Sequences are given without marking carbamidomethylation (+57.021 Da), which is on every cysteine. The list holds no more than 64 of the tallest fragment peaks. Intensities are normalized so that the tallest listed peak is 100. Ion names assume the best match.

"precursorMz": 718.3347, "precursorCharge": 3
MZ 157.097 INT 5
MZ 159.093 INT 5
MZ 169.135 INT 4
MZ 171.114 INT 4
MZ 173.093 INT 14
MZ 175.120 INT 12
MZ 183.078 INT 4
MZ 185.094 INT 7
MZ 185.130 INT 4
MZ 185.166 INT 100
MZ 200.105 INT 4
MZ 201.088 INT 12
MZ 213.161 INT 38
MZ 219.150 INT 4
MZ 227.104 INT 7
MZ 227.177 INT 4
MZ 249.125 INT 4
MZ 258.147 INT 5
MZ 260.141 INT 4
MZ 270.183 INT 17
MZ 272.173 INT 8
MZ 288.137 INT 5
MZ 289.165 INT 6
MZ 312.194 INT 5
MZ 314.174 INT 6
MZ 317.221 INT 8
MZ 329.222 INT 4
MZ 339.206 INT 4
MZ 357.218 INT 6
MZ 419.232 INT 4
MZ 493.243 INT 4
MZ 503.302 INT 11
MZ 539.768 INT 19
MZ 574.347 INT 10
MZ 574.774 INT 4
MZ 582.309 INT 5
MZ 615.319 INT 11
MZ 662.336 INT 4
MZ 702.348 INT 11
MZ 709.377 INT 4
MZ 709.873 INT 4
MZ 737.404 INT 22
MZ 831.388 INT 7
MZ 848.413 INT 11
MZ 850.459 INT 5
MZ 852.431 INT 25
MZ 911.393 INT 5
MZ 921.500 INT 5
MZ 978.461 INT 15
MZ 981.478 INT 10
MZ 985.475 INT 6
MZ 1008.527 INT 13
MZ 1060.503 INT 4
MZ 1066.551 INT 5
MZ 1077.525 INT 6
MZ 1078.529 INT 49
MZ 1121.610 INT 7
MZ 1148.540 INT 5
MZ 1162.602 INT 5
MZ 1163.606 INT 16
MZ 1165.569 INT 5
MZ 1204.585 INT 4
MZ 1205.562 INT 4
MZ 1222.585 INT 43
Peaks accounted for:
615.319,y5
702.348,y6 +S
831.388,y7 +E
978.461,y8 +F
1077.525,y9 +V
200.105,b2 +AQ
258.147,y2-H2O
1060.503,y9-NH3
183.078,b2-NH3
911.393,b9-H2O
Best match: AQDNADNVTFVFESPNQEK
Assignment confidence: good
Elemental formula: C92H137N25O35
Calculated monoisotopic mass: 2151.9709 Da
Precursor error: +5.3 ppm
Bond coverage: 6 of 18
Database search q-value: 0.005
Protein: Proliferating cell nuclear antigen (PCNA, O01377)
Protein positions: 92-110

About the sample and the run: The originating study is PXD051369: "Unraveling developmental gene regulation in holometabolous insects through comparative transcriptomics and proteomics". The origin of the sample is Bombyx mori. Recorded for this sample: material: whole animal; time: egg, freshly laid (white); stage: egg. Protease for the digest: trypsin. Mass spectrometer Orbitrap Exploris 480, fragmentation HCD.